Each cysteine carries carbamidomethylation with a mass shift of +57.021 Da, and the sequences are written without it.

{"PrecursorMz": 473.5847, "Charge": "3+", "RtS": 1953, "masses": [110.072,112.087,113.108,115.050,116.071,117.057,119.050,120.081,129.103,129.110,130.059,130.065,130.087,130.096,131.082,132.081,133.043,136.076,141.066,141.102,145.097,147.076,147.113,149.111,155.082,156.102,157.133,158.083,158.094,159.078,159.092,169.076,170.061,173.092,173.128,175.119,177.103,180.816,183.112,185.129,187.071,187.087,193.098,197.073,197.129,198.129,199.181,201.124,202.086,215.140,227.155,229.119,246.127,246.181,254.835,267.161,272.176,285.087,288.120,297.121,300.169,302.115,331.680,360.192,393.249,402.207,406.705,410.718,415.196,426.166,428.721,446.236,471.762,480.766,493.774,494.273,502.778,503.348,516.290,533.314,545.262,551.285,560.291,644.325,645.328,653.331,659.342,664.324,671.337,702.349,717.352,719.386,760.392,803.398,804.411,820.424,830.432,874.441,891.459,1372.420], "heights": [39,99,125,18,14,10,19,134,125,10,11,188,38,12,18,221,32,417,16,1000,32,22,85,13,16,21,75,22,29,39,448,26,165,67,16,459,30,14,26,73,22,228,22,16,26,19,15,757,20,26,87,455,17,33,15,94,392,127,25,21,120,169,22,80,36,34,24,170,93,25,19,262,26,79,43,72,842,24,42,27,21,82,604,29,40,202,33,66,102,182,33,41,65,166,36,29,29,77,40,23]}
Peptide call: LWDLATGETTRR
Assignment confidence: secure, 99%
Modifications: none
Molecular formula: C61H99N19O20
Calculated monoisotopic mass: 1417.7314 Da
Precursor error: +0.6 ppm
Bond coverage: 9 of 11
Precursor neutral mass: 1417.732 Da
Interpreted peaks: R-NH3 immonium (112.087); internal TG-CO (131.082); internal TG-H2O (141.066); internal AT-CO (145.097); internal AT-H2O (155.082); internal LA-CO (157.133); y1-NH3 (158.094); internal TG (159.078); W immonium (159.092); internal AT (173.092); y1 (175.119); internal LA (185.129); internal GE (187.071); internal DL-CO (201.124); internal DL (229.119); y4++ (267.161); a2 (272.176); internal TGE (288.120); b2 (300.169); internal WD (302.115); y5++ (331.680); y6++ (360.192); y7-NH3++ (402.207); y7++ (410.718); b3 (415.196); y8++ (446.236); y9-H2O++ (493.774); y9-NH3++ (494.273); y9++ (502.778); y4-NH3 (516.290); y4 (533.314); y10-H2O++ (551.285); y10++ (560.291); y11-H2O++ (644.325); y5-NH3 (645.328); y11++ (653.331); y6-NH3 (702.349); y6 (719.386); y7-NH3 (803.398); y7 (820.424); y8-NH3 (874.441); y8 (891.459)

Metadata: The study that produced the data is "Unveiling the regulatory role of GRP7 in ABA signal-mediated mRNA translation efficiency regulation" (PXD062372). Organism: Arabidopsis thaliana. The study examines how abscisic acid signalling regulates mRNA translation efficiency in Arabidopsis through the RNA-binding proteins GRP7 and GRP8. In this proteomics part, FLAG-tagged ribosomal protein eL18 was immunoprecipitated from transgenic seedlings to identify ribosome-associated proteins, with wild-type Col-0 seedlings as the negative control. The proteins had been digested by trypsin. Fragmented using HCD.